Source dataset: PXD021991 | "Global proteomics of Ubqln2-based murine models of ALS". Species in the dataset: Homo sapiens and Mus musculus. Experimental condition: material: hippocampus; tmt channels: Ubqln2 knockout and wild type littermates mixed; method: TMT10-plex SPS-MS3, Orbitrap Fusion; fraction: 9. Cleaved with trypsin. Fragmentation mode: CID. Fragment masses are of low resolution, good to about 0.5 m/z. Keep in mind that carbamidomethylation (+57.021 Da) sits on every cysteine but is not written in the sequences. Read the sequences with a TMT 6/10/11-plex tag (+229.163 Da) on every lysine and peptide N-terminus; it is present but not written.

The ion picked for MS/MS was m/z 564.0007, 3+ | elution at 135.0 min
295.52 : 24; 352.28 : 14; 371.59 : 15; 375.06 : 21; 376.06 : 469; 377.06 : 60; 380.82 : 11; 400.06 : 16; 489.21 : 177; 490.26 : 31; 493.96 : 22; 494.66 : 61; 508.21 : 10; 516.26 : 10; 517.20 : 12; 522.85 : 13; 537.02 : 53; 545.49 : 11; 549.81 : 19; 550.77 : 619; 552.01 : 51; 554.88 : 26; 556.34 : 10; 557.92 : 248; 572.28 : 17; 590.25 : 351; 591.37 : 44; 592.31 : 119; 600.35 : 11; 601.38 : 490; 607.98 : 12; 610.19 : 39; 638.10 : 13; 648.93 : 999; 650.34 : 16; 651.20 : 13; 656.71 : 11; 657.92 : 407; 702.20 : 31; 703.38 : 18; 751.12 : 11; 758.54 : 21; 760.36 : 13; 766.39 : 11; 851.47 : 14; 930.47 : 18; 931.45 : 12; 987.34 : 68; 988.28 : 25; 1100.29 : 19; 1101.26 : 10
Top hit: ITEEPMGITLK
Probability: 0.99
Other candidates: none in contention
Chemical formula: C70[13C]8H134N14[15N]2O22S; Calculated mass: 1688.9788 Da; Cleavages seen: 6 of 10; From protein: 55 kDa erythrocyte membrane protein (Mpp1, P70290); Protein's organism: Mus musculus; Order not fixed by the main ion series: I1-E4, P5-M6
Assigned peaks: 295.52 [y3 2+], 376.06 [y1], 377.06 [y1 M+1], 489.21 [y2], 490.26 [y2 M+1], 493.96 [b7 2+], 494.66 [y7 2+], 550.77 [b8 2+], 557.92 [precursor-H2O 3+], 590.25 [y3], 591.37 [y3 M+1], 592.31 [b9-H2O 2+], 601.38 [b9 2+], 648.93 [b10-H2O 2+], 657.92 [b10 2+], 702.20 [b4], 760.36 [y5], 987.34 [b7], 988.28 [b7 M+1]